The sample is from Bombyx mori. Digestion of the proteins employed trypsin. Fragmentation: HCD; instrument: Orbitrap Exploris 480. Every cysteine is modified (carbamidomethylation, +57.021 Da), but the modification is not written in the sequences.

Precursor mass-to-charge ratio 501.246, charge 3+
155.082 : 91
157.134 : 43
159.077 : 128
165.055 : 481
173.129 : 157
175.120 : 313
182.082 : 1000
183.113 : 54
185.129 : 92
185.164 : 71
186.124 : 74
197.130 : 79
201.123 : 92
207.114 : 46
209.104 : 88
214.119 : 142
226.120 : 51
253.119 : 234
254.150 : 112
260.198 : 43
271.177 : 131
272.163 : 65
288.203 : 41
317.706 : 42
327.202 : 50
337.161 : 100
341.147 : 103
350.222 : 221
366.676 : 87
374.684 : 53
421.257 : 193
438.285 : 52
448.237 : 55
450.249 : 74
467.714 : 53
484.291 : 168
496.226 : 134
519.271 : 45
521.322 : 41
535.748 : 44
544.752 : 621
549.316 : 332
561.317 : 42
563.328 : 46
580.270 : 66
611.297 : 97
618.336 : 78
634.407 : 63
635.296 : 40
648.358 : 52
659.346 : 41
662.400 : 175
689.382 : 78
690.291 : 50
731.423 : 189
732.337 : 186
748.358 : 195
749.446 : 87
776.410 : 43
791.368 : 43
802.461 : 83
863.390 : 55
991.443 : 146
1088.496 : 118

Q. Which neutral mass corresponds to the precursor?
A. 1500.716 Da, obtained as 3 × (m/z − 1.00728).

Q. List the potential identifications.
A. {"ASLAAPGADHYCLR": 0.99}

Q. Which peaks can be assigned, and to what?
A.
544.752 → y9(2+)
175.120 → y1
748.358 → y5
991.443 → y8
496.226 → y8(2+)
271.177 → y2-NH3
159.077 → b2
1088.496 → y9
254.150 → b3-H2O
341.147 → int(PGAD)
611.297 → y4
580.270 → y10(2+)
272.163 → b3
448.237 → y3
863.390 → y6
467.714 → y7(2+)
374.684 → y5(2+)
226.120 → int(APG)
535.748 → y9-H2O(2+)
288.203 → y2

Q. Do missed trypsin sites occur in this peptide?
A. None.

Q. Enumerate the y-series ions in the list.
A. y1, y2, y3, y4, y5, y6, y7, y8, y9 and y10.